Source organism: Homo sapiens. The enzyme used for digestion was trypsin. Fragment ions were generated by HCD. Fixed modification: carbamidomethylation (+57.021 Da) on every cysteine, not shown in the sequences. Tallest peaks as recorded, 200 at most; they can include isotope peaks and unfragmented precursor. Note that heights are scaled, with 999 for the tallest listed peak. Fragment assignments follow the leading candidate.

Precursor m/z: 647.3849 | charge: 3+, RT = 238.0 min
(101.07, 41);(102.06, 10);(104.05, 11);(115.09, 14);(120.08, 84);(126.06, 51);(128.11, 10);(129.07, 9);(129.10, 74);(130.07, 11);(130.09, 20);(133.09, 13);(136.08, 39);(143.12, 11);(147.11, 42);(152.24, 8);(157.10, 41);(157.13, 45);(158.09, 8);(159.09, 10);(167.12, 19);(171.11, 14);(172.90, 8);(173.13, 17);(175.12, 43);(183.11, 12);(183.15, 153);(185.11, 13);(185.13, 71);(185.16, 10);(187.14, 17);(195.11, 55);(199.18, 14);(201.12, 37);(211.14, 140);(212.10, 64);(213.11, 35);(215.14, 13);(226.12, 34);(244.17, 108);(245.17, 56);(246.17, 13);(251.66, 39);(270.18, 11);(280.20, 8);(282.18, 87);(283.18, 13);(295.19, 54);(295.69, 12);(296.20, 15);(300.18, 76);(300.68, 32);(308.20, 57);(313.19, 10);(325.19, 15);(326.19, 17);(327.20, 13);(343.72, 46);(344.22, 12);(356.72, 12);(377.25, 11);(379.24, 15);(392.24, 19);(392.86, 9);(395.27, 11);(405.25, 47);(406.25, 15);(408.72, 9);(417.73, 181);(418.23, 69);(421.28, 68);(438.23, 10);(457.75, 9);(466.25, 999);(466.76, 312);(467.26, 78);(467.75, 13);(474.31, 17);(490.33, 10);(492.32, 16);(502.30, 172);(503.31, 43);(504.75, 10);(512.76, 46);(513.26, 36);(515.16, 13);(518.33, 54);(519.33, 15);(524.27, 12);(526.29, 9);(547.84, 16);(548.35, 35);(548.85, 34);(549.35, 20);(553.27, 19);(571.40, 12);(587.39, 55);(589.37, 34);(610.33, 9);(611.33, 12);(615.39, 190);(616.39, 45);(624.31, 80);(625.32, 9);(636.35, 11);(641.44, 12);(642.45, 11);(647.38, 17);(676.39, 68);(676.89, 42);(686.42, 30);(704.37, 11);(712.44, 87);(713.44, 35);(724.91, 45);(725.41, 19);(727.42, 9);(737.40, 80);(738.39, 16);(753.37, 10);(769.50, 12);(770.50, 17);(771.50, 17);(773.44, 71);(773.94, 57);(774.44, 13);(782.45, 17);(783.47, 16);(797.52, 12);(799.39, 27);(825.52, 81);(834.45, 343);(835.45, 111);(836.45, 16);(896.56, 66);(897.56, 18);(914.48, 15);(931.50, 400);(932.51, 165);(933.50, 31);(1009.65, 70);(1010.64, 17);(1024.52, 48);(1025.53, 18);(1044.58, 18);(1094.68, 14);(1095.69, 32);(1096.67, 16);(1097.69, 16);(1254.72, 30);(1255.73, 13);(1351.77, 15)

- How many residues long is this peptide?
  Its length is 18 residues.

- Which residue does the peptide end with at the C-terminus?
  It is arginine (R).

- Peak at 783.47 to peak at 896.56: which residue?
  Gap 113.09: leucine or isoleucine (L/I), residue mass 113.08.

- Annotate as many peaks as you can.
  175.12 is y_1, 553.27 is y_4, 624.31 is y_5, 737.40 is y_6, 834.45 is y_7, 417.73 is y_7^2+, 931.50 is y_8, 466.25 is y_8^2+, 1044.58 is y_9, 1254.72 is y_11, 1351.77 is y_12, 676.39 is y_12^2+, 724.91 is y_13^2+, 773.44 is y_14^2+, 185.13 is b_2, 282.18 is b_3, 395.27 is b_4, 492.32 is b_5, 589.37 is b_6, 686.42 is b_7, 783.47 is b_8, 896.56 is b_9, 1009.65 is b_10, 158.09 is y_1-NH3, 408.72 is y_7-H2O^2+, 914.48 is y_8-NH3, 167.12 is b_2-H2O, 377.25 is b_4-H2O, 474.31 is b_5-H2O, 157.13 is a_2, 647.38 is prec^3+, 183.15 is int(PL-CO), 195.11 is int(PP), 211.14 is int(PL), 308.20 is int(PLP), 379.24 is int(APLP), 405.25 is int(PLPP), 421.28 is int(PPLL), 502.30 is int(PLPPP), 518.33 is int(PPPLL), 615.39 is int(PPPPLL), 136.08 is immonium Y, 283.18 is b_3 isotope, 406.25 is int(PLPP) isotope, 418.23 is y_7^2+ isotope, 466.76 is y_8^2+ isotope, 467.26 is y_8^2+ 2nd isotope, 503.31 is int(PLPPP) isotope, 519.33 is int(PPPLL) isotope, 616.39 is int(PPPPLL) isotope, 676.89 is y_12^2+ isotope, 725.41 is y_13^2+ isotope, 773.94 is y_14^2+ isotope, 774.44 is y_14^2+ 2nd isotope, 835.45 is y_7 isotope, 836.45 is y_7 2nd isotope, 897.56 is b_9 isotope, 932.51 is y_8 isotope, 933.50 is y_8 2nd isotope, 1255.73 is y_11 isotope

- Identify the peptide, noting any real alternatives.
  IAPLPPPPLLPPLATNYR
Confidence: 0.99
Other candidates: none close